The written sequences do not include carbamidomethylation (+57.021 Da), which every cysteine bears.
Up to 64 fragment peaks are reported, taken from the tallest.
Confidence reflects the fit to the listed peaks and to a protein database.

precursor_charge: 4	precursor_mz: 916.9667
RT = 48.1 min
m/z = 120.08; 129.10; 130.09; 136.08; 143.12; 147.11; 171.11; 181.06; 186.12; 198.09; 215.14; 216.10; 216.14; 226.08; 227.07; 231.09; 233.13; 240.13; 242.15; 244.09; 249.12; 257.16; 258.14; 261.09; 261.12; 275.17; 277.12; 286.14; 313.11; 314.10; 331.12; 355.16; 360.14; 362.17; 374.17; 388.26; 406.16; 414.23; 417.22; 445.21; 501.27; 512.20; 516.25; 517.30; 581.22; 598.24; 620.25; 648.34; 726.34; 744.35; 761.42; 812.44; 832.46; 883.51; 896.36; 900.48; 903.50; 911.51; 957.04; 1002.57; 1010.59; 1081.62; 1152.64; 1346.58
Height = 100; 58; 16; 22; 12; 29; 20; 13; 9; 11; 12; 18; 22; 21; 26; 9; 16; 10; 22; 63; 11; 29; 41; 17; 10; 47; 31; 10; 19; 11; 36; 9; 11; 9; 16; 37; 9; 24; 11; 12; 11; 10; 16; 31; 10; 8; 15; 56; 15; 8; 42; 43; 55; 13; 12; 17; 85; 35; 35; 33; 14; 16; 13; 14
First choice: QDSPTSKPYTEEFEIPYRPALNVVAALMEIQK 0.90
Elemental formula: C165H258N40O52S; Precursor error: -3.2 ppm; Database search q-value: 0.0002; Neutral mass: 3663.838 Da; Residues whose order the peaks leave open: Q1-D2, P4-K7, P8-I15, P16-V23
Peak assignments:
120.08	immonium F
129.10	y1-H2O
130.09	y1-NH3
136.08	immonium Y
143.12	VA-CO internal
147.11	y1
171.11	VA internal
216.10	a2
216.14	SK internal
226.08	b2-H2O
227.07	b2-NH3
233.13	PY-CO internal
242.15	IQ internal
244.09	b2
249.12	EF-CO internal
257.16	y2-H2O
258.14	y2-NH3
261.09	ME internal
261.12	PY internal
275.17	y2
277.12	EF internal
286.14	SPT internal
313.11	b3-H2O
314.10	b3-NH3
331.12	b3
360.14	TEE internal
362.17	PYT internal
374.17	LME internal
388.26	y3
406.16	EEF internal
414.23	PTSK internal
417.22	PYR internal
445.21	ALME internal
512.20	b5-NH3
517.30	y4
598.24	b6-H2O
620.25	PYTEE internal
648.34	y5
726.34	b7-H2O
744.35	b7
761.42	y6
832.46	y7
903.50	y8
957.04	y17^2
1002.57	y9
1346.58	b12-NH3

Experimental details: Digestion was done with trypsin. Acquired on Q Exactive HF with HCD.